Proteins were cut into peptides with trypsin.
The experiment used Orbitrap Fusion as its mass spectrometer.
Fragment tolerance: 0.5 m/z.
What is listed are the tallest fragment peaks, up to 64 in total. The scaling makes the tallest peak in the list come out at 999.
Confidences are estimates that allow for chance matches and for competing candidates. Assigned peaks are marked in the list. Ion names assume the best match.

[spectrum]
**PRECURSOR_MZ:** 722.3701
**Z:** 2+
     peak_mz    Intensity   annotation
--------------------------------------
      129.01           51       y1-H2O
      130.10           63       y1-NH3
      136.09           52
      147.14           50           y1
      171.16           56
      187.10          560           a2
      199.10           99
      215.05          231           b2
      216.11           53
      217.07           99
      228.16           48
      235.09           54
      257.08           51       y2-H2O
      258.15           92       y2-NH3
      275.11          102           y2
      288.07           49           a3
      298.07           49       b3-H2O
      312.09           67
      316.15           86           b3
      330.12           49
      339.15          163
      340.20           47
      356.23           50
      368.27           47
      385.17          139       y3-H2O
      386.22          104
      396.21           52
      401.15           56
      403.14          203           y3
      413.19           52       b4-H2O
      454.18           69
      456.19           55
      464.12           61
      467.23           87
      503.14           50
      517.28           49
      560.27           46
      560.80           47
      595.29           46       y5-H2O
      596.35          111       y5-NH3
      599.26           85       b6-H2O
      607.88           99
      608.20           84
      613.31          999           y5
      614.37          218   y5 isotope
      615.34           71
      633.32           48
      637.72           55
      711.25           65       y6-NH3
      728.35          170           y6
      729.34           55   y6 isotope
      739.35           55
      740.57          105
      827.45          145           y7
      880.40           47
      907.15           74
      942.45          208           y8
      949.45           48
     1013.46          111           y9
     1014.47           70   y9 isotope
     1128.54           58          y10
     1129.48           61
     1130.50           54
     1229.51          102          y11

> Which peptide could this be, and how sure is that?
TLTDADVDPLQQK (0.99)

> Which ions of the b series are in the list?
b2 and b3.

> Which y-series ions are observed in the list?
y1, y2, y3, y5, y6, y7, y8, y9, y10 and y11.

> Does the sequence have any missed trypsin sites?
None.

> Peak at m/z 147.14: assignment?
That's y1 at m/z 147.14, in other words the last residue (K), charge 1+.